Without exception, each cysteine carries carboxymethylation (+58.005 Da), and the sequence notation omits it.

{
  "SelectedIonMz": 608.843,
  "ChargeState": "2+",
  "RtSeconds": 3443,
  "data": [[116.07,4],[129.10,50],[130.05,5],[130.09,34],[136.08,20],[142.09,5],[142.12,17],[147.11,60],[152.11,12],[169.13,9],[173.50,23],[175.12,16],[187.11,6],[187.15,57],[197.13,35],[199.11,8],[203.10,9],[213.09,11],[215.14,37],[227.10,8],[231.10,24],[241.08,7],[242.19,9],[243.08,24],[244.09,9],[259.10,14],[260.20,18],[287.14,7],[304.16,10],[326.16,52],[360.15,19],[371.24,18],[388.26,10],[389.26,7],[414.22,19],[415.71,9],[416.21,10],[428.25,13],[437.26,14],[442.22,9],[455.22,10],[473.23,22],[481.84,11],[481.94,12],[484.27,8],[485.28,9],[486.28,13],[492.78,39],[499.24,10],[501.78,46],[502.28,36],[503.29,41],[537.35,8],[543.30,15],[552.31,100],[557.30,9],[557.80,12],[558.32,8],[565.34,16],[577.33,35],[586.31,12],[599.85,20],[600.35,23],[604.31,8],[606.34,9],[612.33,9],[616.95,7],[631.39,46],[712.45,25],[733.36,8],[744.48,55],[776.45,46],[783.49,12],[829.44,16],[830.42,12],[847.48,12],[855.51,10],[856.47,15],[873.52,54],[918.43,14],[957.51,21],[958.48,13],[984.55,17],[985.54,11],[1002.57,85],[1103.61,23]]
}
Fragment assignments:
552.31 y9++
1002.57 y8+
147.11 y1+
187.15 a2+
744.48 y6+
873.52 y7+
129.10 y1-H2O+
501.78 y8++
631.39 y5+
503.29 y4+
492.78 y8-H2O++
215.14 b2+
197.13 b2-H2O+
130.09 y1-NH3+
231.10 internal TE
1103.61 y9+
600.35 precursor-NH3++
473.23 b4+
957.51 b8+
599.85 precursor-H2O++
360.15 internal TEE
260.20 y2+
371.24 y3-NH3+
984.55 y8-H2O+
829.44 b7+
856.47 y7-NH3+
543.30 y9-H2O++
437.26 y7++
259.10 internal EE
428.25 y7-H2O++
586.31 b5+
213.09 internal TE-H2O
985.54 y8-NH3+
855.51 y7-H2O+
388.26 y3+
455.22 b4-H2O+
485.28 y4-H2O+
242.19 y2-H2O+
203.10 internal TE-CO
558.32 a5+
241.08 internal EE-H2O
Candidate peptides:
1) LTEELKDQLK, probability 99%
Theoretical neutral mass: 1215.6711 Da
Explained intensity: 64%
Residues whose order the peaks leave open: none

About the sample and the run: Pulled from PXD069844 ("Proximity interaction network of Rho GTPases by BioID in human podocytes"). The sample analysed here came from Homo sapiens. The sample: material: immortalized podocytes, streptavidin pulldown; treatment: BioID bait Rac1; genotype: wild type. The sample was digested using trypsin. MS instrument: Orbitrap Fusion.